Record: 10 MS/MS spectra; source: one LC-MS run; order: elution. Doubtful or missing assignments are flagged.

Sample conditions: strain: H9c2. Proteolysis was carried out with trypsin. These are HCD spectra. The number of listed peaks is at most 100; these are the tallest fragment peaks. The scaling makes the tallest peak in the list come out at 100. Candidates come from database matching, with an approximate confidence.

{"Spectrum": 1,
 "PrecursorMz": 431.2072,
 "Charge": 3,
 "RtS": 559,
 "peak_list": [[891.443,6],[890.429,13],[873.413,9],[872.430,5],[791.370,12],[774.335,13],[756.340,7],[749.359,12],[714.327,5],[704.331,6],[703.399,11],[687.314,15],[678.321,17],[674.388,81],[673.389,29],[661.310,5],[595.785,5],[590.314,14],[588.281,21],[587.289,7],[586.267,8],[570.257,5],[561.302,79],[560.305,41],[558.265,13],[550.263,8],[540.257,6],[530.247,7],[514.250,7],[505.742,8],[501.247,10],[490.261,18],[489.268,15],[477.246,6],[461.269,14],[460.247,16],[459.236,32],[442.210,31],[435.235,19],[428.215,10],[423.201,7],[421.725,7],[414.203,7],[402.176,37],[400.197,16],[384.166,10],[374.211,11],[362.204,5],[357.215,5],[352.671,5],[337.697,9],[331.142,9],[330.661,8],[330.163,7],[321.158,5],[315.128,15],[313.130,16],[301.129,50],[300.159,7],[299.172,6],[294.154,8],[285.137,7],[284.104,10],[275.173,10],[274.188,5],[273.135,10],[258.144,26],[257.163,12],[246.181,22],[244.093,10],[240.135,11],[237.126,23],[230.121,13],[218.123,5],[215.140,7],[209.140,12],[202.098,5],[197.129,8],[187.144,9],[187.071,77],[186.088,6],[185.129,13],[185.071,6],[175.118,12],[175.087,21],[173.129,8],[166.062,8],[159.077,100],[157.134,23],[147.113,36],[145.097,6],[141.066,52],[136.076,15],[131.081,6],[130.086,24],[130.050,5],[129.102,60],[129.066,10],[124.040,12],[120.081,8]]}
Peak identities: 147.113 -> y1 +K, 275.173 -> y2 +Q, 477.246 -> y3 +W[Oxidation], 791.370 -> y6 +GEQ, 890.429 -> y7 +V, 514.250 -> y8^2 +H, 595.785 -> y9^2 +Y, 402.176 -> b3 +TYH, 501.247 -> b4 +V, 558.265 -> b5 +G, 687.314 -> b6 +E, 129.102 -> y1-H2O, 130.086 -> y1-NH3, 257.163 -> y2-H2O, 258.144 -> y2-NH3, 459.236 -> y3-H2O, 588.281 -> y4-NH3, 774.335 -> y6-NH3, 872.430 -> y7-H2O, 873.413 -> y7-NH3, 505.742 -> y8-NH3^2, 384.166 -> b3-H2O, 540.257 -> b5-H2O, 237.126 -> a2, 315.128 -> internal-GEQ, 400.197 -> internal-YHV, 423.201 -> internal-HVGE, 136.076 -> imm. Y
Best candidate: TYHVGEQW[Oxidation]QK [0.90]
Modifications: oxidation on W8

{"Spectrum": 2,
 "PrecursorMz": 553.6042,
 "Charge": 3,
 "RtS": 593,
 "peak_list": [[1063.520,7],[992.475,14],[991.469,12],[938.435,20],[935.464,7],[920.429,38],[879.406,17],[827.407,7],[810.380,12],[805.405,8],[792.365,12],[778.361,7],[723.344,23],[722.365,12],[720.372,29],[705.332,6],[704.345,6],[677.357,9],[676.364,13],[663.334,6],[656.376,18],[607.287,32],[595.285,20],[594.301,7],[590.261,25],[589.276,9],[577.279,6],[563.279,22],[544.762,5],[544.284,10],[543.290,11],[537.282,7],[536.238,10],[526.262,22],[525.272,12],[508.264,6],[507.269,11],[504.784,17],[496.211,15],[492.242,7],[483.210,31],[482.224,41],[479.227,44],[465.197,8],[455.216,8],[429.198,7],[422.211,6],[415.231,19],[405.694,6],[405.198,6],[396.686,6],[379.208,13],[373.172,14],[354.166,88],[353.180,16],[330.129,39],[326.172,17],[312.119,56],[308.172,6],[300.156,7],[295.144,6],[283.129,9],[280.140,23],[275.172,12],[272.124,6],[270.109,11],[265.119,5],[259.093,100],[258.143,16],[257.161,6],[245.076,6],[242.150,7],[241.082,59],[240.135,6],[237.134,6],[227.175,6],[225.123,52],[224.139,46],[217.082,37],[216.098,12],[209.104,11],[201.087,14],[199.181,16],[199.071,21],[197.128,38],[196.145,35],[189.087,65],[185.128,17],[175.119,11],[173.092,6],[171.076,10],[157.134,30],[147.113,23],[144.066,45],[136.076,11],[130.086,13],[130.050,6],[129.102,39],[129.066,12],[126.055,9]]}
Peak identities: 147.113 -> y1 +K, 275.172 -> y2 +Q, 422.211 -> y3 +M[Oxidation], 479.227 -> y4 +G, 607.287 -> y5 +Q, 720.372 -> y6 +L, 935.464 -> y8 +SQ, 1063.520 -> y9 +Q, 217.082 -> b2 +DT, 496.211 -> b5 +AAH, 595.285 -> b6 +V, 723.344 -> b7 +Q, 810.380 -> b8 +S, 405.694 -> b8^2, 938.435 -> b9 +Q, 526.262 -> b10^2 +L, 129.102 -> y1-H2O, 130.086 -> y1-NH3, 257.161 -> y2-H2O, 258.143 -> y2-NH3, 415.231 -> y4-CH4SO, 543.290 -> y5-CH4SO, 590.261 -> y5-NH3, 656.376 -> y6-CH4SO, 199.071 -> b2-H2O, 270.109 -> b3-H2O, 577.279 -> b6-H2O, 705.332 -> b7-H2O, 792.365 -> b8-H2O, 396.686 -> b8-H2O^2, 920.429 -> b9-H2O, 189.087 -> a2, 280.140 -> internal-AAH, 308.172 -> internal-AHV, 379.208 -> internal-AAHV
Best candidate: DTAAHVQSQLQGM[Oxidation]QK picked at isotope +1 [0.99]
Modifications: oxidation on M13

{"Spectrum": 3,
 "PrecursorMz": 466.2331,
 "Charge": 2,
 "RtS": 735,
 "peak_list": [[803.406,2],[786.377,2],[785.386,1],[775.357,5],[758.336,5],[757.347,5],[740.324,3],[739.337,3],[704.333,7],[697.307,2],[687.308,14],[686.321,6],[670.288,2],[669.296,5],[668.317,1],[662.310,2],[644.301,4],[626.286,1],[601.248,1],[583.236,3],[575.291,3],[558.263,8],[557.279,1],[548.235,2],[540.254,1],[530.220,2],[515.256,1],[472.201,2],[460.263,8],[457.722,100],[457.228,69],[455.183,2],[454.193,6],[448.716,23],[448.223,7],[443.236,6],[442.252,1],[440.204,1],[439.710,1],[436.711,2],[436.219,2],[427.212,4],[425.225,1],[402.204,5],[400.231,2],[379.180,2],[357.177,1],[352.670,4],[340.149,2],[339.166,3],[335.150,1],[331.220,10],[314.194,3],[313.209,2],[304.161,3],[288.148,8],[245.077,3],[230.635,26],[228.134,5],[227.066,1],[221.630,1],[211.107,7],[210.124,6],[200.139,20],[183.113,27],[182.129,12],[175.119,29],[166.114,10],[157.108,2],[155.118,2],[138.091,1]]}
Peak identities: 175.119 -> y1 +R, 331.220 -> y2 +R, 460.263 -> y3 +E, 575.291 -> y4 +D, 288.148 -> y4^2, 704.333 -> y5 +E, 352.670 -> y5^2, 803.406 -> y6 +V, 402.204 -> y6^2, 228.134 -> b2 +QV, 357.177 -> b3 +E, 472.201 -> b4 +D, 601.248 -> b5 +E, 757.347 -> b6 +R, 379.180 -> b6^2, 157.108 -> y1-H2O, 313.209 -> y2-H2O, 314.194 -> y2-NH3, 442.252 -> y3-H2O, 443.236 -> y3-NH3, 557.279 -> y4-H2O, 558.263 -> y4-NH3, 686.321 -> y5-H2O, 687.308 -> y5-NH3, 785.386 -> y6-H2O, 786.377 -> y6-NH3, 210.124 -> b2-H2O, 211.107 -> b2-NH3, 339.166 -> b3-H2O, 340.149 -> b3-NH3, 454.193 -> b4-H2O, 583.236 -> b5-H2O, 739.337 -> b6-H2O, 740.324 -> b6-NH3, 200.139 -> a2, 457.228 -> parent-H2O^2, 457.722 -> parent-NH3^2, 227.066 -> internal-ED-H2O, 245.077 -> internal-ED, 530.220 -> internal-EDER
Best candidate: QVEDERR [0.99]
Modifications: none

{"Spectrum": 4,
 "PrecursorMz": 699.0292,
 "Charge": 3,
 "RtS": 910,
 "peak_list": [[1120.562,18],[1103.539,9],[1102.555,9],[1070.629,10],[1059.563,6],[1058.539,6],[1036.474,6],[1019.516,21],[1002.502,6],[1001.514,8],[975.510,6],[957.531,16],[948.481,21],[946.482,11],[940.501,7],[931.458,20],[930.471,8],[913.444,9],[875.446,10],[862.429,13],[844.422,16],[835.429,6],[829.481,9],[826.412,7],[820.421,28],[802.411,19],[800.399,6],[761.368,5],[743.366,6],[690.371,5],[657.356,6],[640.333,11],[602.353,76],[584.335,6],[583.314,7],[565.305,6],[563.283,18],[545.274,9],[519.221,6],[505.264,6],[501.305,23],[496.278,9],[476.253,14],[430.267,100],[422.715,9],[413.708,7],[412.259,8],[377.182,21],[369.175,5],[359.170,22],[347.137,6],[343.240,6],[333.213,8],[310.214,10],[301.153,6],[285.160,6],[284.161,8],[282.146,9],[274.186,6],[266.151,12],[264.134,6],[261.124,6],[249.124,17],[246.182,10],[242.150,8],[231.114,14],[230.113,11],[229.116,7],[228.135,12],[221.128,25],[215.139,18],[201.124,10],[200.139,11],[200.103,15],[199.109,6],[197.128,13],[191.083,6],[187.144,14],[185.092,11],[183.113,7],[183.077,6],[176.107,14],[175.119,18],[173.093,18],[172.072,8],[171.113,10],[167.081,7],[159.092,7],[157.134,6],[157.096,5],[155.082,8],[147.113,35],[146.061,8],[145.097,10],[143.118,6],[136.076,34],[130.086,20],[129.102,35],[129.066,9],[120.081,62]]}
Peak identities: 147.113 -> y1 +K, 246.182 -> y2 +V, 333.213 -> y3 +S, 430.267 -> y4 +P, 501.305 -> y5 +A, 602.353 -> y6 +T, 820.421 -> y7 +W[Dioxidation], 948.481 -> y8 +Q, 1019.516 -> y9 +A, 1120.562 -> y10 +T, 249.124 -> b2 +FT, 377.182 -> b3 +Q, 476.253 -> b4 +V, 563.283 -> b5 +S, 862.429 -> b8 +PTT, 975.510 -> b9 +L, 129.102 -> y1-H2O, 130.086 -> y1-NH3, 412.259 -> y4-H2O, 242.150 -> y5-H2O^2, 584.335 -> y6-H2O, 802.411 -> y7-H2O, 930.471 -> y8-H2O, 931.458 -> y8-NH3, 1001.514 -> y9-H2O, 1102.555 -> y10-H2O, 1103.539 -> y10-NH3, 231.114 -> b2-H2O, 359.170 -> b3-H2O, 545.274 -> b5-H2O, 743.366 -> b7-H2O, 844.422 -> b8-H2O, 221.128 -> a2, 145.097 -> internal-TA-CO, 155.082 -> internal-TA-H2O, 157.096 -> internal-SP-CO, 167.081 -> internal-SP-H2O, 171.113 -> internal-PT-CO, 173.093 -> internal-TA, 185.092 -> internal-SP, 187.144 -> internal-TL-CO, 197.128 -> internal-TL-H2O, 199.109 -> internal-PT, 200.103 -> internal-AQ, 200.139 -> internal-QV-CO, 215.139 -> internal-TL, 228.135 -> internal-QV, 230.113 -> internal-TQ, 266.151 -> internal-VSP-H2O, 284.161 -> internal-VSP, 301.153 -> internal-TAQ, 347.137 -> internal-QW[Dioxidation], 519.221 -> internal-TAQW[Dioxidation], 120.081 -> imm. F, 159.092 -> imm. W
Best candidate: FTQVSPTTLTAQW[Dioxidation]TAPSVK [0.90]
Modifications: dioxidation on W13

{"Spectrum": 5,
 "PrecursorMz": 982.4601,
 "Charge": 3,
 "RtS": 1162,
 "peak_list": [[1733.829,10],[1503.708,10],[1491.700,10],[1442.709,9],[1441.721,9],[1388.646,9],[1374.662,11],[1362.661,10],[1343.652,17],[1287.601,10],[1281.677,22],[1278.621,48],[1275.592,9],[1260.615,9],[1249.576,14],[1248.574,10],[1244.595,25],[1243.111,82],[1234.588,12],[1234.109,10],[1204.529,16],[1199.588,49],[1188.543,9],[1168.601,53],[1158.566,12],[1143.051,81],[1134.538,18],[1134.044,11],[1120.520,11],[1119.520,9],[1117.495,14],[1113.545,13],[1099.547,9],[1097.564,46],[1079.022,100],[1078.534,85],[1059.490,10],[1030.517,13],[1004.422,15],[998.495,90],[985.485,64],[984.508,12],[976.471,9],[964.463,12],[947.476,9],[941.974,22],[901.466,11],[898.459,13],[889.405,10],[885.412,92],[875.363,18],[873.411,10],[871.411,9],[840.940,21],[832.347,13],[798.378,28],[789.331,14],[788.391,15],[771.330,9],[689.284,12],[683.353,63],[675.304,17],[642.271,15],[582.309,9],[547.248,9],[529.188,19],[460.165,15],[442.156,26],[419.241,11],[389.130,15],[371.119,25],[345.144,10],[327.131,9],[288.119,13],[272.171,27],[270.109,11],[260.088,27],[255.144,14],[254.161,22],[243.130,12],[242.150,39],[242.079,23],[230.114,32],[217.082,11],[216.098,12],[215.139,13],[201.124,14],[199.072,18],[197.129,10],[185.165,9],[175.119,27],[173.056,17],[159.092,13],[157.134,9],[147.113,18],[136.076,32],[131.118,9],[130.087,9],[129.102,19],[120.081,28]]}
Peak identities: 175.119 -> y1 +R, 272.171 -> y2 +P, 419.241 -> y3 +F, 582.309 -> y4 +Y, 683.353 -> y5 +T, 798.378 -> y6 +D, 885.412 -> y7 +S, 998.495 -> y8 +I, 1097.564 -> y9 +V, 1168.601 -> y10 +A, 1281.677 -> y11 +I, 840.940 -> y14^2 +RQD, 898.459 -> y15^2 +D, 941.974 -> y16^2 +S, 985.485 -> y17^2 +S, 1078.534 -> y18^2 +W, 1143.051 -> y19^2 +E, 1199.588 -> y20^2 +L, 1243.111 -> y21^2 +S, 1278.621 -> y22^2 +A, 173.056 -> b2 +DG, 260.088 -> b3 +S, 389.130 -> b4 +E, 460.165 -> b5 +A, 789.331 -> b8 +SLE, 832.347 -> b15^2, 254.161 -> y2-H2O, 255.144 -> y2-NH3, 1134.044 -> y19-H2O^2, 1134.538 -> y19-NH3^2, 1234.109 -> y21-H2O^2, 1234.588 -> y21-NH3^2, 242.079 -> b3-H2O, 371.119 -> b4-H2O, 442.156 -> b5-H2O, 529.188 -> b6-H2O, 642.271 -> b7-H2O, 199.072 -> internal-SE-H2O, 201.124 -> internal-SL, 217.082 -> internal-SE, 270.109 -> internal-SEA-H2O, 288.119 -> internal-SEA, 345.144 -> internal-GSEA, 120.081 -> imm. F, 136.076 -> imm. Y, 159.092 -> imm. W
Best candidate: DGSEASLEWSSDRQDIAVISDTYFPR picked at isotope +1 [0.99]
Modifications: none

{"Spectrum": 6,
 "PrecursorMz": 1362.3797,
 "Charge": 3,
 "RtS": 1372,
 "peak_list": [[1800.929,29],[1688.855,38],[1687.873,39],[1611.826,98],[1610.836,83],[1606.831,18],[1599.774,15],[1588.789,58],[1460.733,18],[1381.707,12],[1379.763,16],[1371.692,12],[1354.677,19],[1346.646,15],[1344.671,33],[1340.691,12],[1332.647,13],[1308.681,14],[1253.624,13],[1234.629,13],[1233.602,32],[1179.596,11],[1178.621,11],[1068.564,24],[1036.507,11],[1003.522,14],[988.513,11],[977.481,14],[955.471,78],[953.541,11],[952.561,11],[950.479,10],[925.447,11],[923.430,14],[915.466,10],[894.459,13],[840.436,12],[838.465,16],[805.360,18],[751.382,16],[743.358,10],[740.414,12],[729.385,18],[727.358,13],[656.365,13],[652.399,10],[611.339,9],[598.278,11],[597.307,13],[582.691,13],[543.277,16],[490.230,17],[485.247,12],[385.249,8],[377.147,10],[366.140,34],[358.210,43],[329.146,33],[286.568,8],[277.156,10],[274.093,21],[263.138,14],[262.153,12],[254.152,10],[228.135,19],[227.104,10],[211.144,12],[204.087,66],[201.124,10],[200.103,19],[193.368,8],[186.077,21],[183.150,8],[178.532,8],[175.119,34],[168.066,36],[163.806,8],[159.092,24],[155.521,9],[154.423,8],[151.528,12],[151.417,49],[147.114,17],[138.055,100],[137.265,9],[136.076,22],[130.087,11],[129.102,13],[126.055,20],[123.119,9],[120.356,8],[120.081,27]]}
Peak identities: 147.114 -> y1 +K, 358.210 -> y4 +PGG, 729.385 -> y7 +LEE, 955.471 -> y9 +PE, 1068.564 -> y10 +L, 1610.836 -> y16, 200.103 -> b2 +AQ, 329.146 -> b3 +E, 838.465 -> b8, 1379.763 -> b13, 129.102 -> y1-H2O, 130.087 -> y1-NH3, 598.278 -> y6-H2O, 385.249 -> internal-SAIL, 543.277 -> internal-PSSSAI, 597.307 -> internal-PLWAE, 159.092 -> imm. W, 1611.826 -> y16 M+1
Best candidate: AQEVPLSLLQTQAPEPLWAEATVPSSSAILPELEEPGGK picked at isotope +2 [0.90]
Modifications: none

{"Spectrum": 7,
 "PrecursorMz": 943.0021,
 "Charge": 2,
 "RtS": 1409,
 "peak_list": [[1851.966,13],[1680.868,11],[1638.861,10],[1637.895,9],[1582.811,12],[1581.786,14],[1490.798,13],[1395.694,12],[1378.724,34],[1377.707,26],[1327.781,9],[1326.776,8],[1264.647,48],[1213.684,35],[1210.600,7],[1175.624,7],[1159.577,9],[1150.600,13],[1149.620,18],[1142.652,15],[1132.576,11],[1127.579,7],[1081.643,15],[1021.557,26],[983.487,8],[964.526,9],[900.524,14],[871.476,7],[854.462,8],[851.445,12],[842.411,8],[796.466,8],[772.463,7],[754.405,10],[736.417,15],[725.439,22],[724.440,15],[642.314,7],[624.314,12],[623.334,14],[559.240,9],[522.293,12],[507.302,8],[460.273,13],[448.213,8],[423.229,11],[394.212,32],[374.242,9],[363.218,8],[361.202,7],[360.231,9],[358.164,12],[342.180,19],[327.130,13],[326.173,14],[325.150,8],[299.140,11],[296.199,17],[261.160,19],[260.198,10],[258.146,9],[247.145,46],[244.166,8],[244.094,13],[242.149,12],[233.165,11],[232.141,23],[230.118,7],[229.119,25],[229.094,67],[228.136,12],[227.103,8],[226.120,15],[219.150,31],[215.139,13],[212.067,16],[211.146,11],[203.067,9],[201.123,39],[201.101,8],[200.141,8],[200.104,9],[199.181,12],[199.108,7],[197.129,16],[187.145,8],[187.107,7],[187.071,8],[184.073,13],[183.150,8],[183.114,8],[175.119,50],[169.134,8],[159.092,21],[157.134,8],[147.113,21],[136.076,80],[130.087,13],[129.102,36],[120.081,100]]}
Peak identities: 175.119 -> y1 +R, 361.202 -> y2 +W, 460.273 -> y3 +V, 623.334 -> y4 +Y, 736.417 -> y5 +I, 851.445 -> y6 +D, 964.526 -> y7 +L, 1021.557 -> y8 +G, 1149.620 -> y9 +Q, 1264.647 -> y10 +D, 1377.707 -> y11 +L, 1490.798 -> y12 +L, 1637.895 -> y13 +F, 247.145 -> b2 +FV, 394.212 -> b3 +F, 507.302 -> b4 +L, 1132.576 -> y9-NH3, 624.314 -> y10-NH3^2, 219.150 -> a2, 360.231 -> internal-VFL, 120.081 -> imm. F, 136.076 -> imm. Y, 159.092 -> imm. W
Best candidate: FVFLLDQGLDIYVWR picked at isotope +1 [0.99]
Modifications: none

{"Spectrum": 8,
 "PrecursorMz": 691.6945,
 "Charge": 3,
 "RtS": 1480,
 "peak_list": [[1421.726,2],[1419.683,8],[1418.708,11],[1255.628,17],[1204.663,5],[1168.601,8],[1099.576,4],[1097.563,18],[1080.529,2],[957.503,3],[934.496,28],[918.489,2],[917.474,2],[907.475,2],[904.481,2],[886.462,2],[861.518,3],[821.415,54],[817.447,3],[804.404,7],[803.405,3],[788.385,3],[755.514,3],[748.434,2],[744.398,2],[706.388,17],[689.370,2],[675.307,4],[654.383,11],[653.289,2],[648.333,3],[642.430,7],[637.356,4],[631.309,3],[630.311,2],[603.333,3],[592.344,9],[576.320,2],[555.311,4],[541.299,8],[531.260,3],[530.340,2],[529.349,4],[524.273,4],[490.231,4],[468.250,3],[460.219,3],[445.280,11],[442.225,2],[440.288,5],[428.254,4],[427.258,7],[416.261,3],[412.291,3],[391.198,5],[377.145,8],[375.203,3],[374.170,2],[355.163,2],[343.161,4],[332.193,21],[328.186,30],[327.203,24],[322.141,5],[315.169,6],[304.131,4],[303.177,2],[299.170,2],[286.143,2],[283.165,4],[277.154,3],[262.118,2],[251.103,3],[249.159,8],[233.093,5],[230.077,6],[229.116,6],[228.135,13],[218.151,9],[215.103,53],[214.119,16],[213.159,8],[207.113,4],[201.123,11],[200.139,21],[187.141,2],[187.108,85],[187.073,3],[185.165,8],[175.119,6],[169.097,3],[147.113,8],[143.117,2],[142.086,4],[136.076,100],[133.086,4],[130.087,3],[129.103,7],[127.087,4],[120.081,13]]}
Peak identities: 147.113 -> y1 +K, 218.151 -> y2 +A, 332.193 -> y3 +N, 445.280 -> y4 +L, 592.344 -> y5 +F, 706.388 -> y6 +N, 821.415 -> y7 +D, 934.496 -> y8 +I, 1097.563 -> y9 +Y, 1168.601 -> y10 +A, 1255.628 -> y11 +S, 1418.708 -> y12 +Y, 215.103 -> b2 +DV, 328.186 -> b3 +L, 427.258 -> b4 +V, 541.299 -> b5 +N, 654.383 -> b6 +I, 817.447 -> b7 +Y, 904.481 -> b8 +S, 129.103 -> y1-H2O, 130.087 -> y1-NH3, 200.139 -> y2-H2O, 201.123 -> y2-NH3, 315.169 -> y3-NH3, 428.254 -> y4-NH3, 803.405 -> y7-H2O, 917.474 -> y8-NH3, 1080.529 -> y9-NH3, 524.273 -> b5-NH3, 637.356 -> b6-NH3, 886.462 -> b8-H2O, 957.503 -> b9-H2O, 187.108 -> a2, 185.165 -> internal-VL-CO, 213.159 -> internal-VL, 214.119 -> internal-VN, 228.135 -> internal-NI, 230.077 -> internal-DN, 233.093 -> internal-YS-H2O, 249.159 -> internal-IY-CO, 251.103 -> internal-YS, 262.118 -> internal-NF, 277.154 -> internal-IY, 299.170 -> internal-LNA, 304.131 -> internal-YSA-H2O, 322.141 -> internal-YSA, 327.203 -> internal-LVN, 343.161 -> internal-IDN, 375.203 -> internal-NFL, 377.145 -> internal-DNF, 391.198 -> internal-NIY, 440.288 -> internal-LVNI, 490.231 -> internal-IDNF, 120.081 -> imm. F, 136.076 -> imm. Y, 804.404 -> y7-H2O M+1
Best candidate: DVLVNIYSAYIDNFLNAK picked at isotope +1 [0.99]
Modifications: none

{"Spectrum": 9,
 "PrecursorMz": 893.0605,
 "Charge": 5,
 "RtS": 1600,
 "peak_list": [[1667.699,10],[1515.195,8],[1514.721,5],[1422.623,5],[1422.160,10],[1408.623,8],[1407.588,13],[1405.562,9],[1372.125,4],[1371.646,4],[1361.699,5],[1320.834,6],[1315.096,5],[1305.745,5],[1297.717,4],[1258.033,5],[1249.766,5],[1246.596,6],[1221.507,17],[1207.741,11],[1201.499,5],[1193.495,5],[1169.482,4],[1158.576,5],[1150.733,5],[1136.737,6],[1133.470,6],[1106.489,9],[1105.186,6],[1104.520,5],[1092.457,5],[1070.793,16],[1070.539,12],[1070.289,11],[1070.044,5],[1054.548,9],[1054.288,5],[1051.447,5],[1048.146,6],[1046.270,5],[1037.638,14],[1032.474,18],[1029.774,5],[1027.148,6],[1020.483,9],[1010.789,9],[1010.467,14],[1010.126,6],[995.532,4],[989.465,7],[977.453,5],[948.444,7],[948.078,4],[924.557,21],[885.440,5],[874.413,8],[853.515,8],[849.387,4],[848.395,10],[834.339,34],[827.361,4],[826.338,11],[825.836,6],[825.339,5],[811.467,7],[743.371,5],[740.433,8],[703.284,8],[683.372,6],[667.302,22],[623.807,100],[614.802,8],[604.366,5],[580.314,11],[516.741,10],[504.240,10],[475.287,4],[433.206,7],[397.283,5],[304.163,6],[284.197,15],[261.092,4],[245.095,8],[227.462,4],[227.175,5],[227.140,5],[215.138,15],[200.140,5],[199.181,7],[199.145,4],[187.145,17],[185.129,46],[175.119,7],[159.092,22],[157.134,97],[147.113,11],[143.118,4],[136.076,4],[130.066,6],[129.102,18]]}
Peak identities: 147.113 -> y1 +K, 475.287 -> y4 +EAK, 848.395 -> y7 +EDE, 977.453 -> y8 +E, 1106.489 -> y9 +E, 1221.507 -> y10 +D, 1407.588 -> y11 +W, 1667.699 -> y13 +PM[Dioxidation], 834.339 -> y13^2, 1051.447 -> y17^2, 1201.499 -> y19^2 +HY, 1258.033 -> y20^2 +L, 1010.126 -> y24^3, 1104.520 -> y27^3 +GLI, 185.129 -> b2 +AI, 284.197 -> b3 +V, 683.372 -> b7, 811.467 -> b8 +K, 924.557 -> b9 +L, 1037.638 -> b10 +I, 1150.733 -> b11 +L, 1207.741 -> b12 +G, 604.366 -> b12^2, 1320.834 -> b13 +L, 129.102 -> y1-H2O, 825.339 -> y13-H2O^2, 825.836 -> y13-NH3^2, 157.134 -> a2, 397.283 -> internal-LILG, 136.076 -> imm. Y, 159.092 -> imm. W, 1010.467 -> y24^3 M+1
Best candidate: AIVDGNLKLILGLIWTLILHYSISM[Oxidation]PM[Dioxidation]WDEEEDEEAKK [0.65]; AIVDGNLKLILGLIW[Oxidation]TLILHYSISMPM[Dioxidation]WDEEEDEEAKK [0.10]; AIVDGNLKLILGLIWTLILHYSISM[Oxidation]PMW[Dioxidation]DEEEDEEAKK [0.05]; AIVDGNLKLILGLIWTLILH[Oxidation]YSISMPM[Dioxidation]WDEEEDEEAKK [0.05]

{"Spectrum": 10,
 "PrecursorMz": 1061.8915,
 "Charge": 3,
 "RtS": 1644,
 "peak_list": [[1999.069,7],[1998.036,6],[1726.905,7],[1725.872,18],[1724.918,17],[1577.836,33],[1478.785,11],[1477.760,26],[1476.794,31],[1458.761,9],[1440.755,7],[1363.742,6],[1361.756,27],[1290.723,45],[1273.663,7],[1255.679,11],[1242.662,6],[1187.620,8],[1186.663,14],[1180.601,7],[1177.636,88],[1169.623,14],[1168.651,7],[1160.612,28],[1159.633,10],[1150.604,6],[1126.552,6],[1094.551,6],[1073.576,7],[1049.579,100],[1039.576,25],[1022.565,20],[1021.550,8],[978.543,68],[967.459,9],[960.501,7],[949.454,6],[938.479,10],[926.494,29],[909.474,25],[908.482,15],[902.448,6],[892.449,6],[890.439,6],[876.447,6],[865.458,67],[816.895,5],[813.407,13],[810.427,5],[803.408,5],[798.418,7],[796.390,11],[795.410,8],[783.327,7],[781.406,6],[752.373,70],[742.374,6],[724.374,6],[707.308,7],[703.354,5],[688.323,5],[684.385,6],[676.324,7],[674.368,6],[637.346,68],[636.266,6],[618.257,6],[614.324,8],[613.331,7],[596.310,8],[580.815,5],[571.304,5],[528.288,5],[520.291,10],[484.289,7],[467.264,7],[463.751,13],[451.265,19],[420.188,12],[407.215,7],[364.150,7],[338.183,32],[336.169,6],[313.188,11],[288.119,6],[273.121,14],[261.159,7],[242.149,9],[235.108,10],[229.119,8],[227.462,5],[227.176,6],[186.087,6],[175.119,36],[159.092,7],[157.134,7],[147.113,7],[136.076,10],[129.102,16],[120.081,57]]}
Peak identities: 175.119 -> y1 +R, 338.183 -> y2 +Y, 451.265 -> y3 +L, 637.346 -> y4 +W, 752.373 -> y5 +D, 865.458 -> y6 +I, 978.543 -> y7 +L, 1049.579 -> y8 +A, 1177.636 -> y9 +Q, 1290.723 -> y10 +L, 1361.756 -> y11 +A, 1476.794 -> y12 +D, 1577.836 -> y13 +T, 1724.918 -> y14 +F, 484.289 -> b4, 613.331 -> b5 +E, 742.374 -> b6 +E, 813.407 -> b7 +A, 926.494 -> b8 +L, 463.751 -> b8^2, 1039.576 -> b9 +L, 520.291 -> b9^2, 1458.761 -> b13, 1159.633 -> y9-H2O, 1160.612 -> y9-NH3, 580.815 -> y9-NH3^2, 467.264 -> b4-NH3, 596.310 -> b5-NH3, 796.390 -> b7-NH3, 908.482 -> b8-H2O, 909.474 -> b8-NH3, 1169.623 -> b10-NH3, 1255.679 -> b11-H2O, 1440.755 -> b13-H2O, 902.448 -> b16-H2O^2, 1094.551 -> b20-NH3^2, 1150.604 -> b21-H2O^2, 186.087 -> internal-GQ, 227.176 -> internal-LL, 229.119 -> internal-ID, 235.108 -> internal-FS, 242.149 -> internal-LQ, 261.159 -> internal-LF, 273.121 -> internal-SGQ, 288.119 -> internal-TDA, 313.188 -> internal-ALQ, 364.150 -> internal-FTD, 420.188 -> internal-FSGQ, 120.081 -> imm. F, 136.076 -> imm. Y, 159.092 -> imm. W
Best candidate: QNKLEEALLFSGQFTDALQALIDWLYR picked at isotope +1 [0.99]
Modifications: none